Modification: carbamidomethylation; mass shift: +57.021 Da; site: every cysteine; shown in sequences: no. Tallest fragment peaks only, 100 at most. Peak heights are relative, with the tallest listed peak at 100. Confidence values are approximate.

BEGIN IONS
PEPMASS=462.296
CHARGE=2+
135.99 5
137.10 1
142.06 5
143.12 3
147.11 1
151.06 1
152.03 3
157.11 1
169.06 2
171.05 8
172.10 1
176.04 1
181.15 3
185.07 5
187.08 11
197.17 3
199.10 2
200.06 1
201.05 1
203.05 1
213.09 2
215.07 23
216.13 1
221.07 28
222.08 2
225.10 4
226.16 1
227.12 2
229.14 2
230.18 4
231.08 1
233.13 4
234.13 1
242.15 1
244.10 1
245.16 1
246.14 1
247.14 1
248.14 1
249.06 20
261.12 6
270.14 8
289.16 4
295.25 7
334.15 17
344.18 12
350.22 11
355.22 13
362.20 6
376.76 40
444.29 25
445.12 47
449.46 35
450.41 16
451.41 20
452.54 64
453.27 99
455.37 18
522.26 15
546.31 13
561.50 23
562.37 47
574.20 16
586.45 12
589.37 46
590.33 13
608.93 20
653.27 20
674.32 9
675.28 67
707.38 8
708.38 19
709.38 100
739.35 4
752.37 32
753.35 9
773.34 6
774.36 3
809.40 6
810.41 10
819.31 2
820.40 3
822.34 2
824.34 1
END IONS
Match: LTFLVAQK(+4)
Estimated confidence: 99%
Alternatives: none
Modified residues: a SILAC label on K8
Theoretical neutral mass: 922.5790 Da
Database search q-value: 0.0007
Neutral mass: 922.577 Da
Order not shown by the fragments: A6-Q7
Matched peaks:
- y3, 350.22
- y4^2, 225.10
- y5, 562.37
- y6, 709.38
- y6^2, 355.22
- y7, 810.41
- b2, 215.07
- b3, 362.20
- b5, 574.20
- b7, 773.34
- y2-H2O, 261.12
- b2-H2O, 197.17
- b3-H2O, 344.18
- a2, 187.08
- a3, 334.15
- a5, 546.31
- precursor-H2O^2, 453.27
- b7 isotope, 774.36

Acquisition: Sample species: Homo sapiens. Conditions of this sample: strain: 293T; material: cell lysate; extract: streptavidin affinity purification. Proteins were proteolysed with trypsin. Instrument for these spectra: LTQ Orbitrap Velos. Expect fragment mass errors of up to 0.5 m/z.